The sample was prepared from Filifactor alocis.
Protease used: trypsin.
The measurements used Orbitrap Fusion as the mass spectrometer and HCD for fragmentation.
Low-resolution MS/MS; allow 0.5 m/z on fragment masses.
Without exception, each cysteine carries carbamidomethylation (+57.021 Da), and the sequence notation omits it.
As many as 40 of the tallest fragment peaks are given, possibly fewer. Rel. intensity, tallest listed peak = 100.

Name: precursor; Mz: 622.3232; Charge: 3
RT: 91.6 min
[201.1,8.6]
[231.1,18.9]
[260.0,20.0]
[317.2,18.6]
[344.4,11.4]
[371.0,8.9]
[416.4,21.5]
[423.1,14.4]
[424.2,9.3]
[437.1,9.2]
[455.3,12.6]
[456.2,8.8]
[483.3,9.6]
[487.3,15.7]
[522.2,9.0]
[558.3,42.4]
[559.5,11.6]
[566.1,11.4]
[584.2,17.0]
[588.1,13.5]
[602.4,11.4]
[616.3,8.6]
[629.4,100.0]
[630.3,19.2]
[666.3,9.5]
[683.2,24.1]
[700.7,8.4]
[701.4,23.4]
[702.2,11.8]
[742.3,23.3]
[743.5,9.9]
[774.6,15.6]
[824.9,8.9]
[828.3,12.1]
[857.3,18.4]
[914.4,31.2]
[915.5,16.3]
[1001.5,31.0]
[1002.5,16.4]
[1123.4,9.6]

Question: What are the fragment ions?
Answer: 231.1 a2+, 260.0 y2+, 317.2 y3+, 416.4 y4+, 487.3 y5+, 558.3 y6+, 584.2 b5-H2O+, 629.4 y7+, 630.3 y7+ iso1, 683.2 b6-H2O+, 701.4 b6+, 702.2 b6+ iso1, 742.3 y8+, 743.5 y8+ iso1, 857.3 y9+, 914.4 y10+, 915.5 y10+ iso1, 1001.5 y11+, 1002.5 y11+ iso1, 1123.4 b10+

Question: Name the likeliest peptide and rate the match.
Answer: EEITEVYSGDIAAAVGLK - 99%

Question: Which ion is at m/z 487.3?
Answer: Identity of m/z 487.3: y5+ - the last 5 residues (AVGLK), charge 1+.

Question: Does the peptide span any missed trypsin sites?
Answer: None present.